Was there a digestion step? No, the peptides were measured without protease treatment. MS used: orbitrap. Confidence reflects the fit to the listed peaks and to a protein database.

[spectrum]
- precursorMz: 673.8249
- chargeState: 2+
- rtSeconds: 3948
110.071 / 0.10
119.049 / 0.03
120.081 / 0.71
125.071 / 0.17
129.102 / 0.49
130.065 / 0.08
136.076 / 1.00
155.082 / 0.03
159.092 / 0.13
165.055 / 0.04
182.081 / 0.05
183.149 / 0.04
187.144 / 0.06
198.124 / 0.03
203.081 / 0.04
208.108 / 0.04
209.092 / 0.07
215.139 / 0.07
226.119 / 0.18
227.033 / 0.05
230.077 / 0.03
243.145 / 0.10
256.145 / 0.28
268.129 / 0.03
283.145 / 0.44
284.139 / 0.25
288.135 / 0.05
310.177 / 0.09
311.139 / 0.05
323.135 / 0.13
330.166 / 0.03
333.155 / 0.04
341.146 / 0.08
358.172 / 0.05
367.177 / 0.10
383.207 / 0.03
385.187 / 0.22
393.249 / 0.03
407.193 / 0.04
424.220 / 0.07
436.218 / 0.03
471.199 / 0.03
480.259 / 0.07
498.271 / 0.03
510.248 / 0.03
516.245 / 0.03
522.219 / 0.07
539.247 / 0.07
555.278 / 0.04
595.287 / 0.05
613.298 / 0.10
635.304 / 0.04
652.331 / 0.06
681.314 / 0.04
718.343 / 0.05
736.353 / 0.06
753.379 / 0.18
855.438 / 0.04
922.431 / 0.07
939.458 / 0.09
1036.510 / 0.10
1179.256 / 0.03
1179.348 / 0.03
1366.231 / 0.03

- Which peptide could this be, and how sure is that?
  1. FYPWTIDNKY (99%)

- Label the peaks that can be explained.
  120.081 imm F; 136.076 imm Y; 159.092 imm W; 182.081 y1; 187.144 TI-CO internal; 215.139 TI internal; 230.077 DN internal; 243.145 NK internal; 256.145 PW-CO internal; 283.145 a2; 284.139 PW internal; 288.135 WT internal; 310.177 y2; 311.139 b2; 330.166 TID internal; 358.172 DNK internal; 367.177 PWT-H2O internal; 385.187 PWT internal; 407.193 y3-NH3; 424.220 y3; 498.271 PWTI internal; 510.248 y8-NH3^2; 516.245 WTID internal; 522.219 y4-NH3; 539.247 y4; 613.298 PWTID internal; 635.304 y5-NH3; 652.331 y5; 736.353 y6-NH3; 753.379 y6; 922.431 y7-NH3; 939.458 y7; 1036.510 y8

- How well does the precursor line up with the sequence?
  From the calculated m/z, 673.8244, an error of +0.7 ppm follows.

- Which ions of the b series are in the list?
  b2.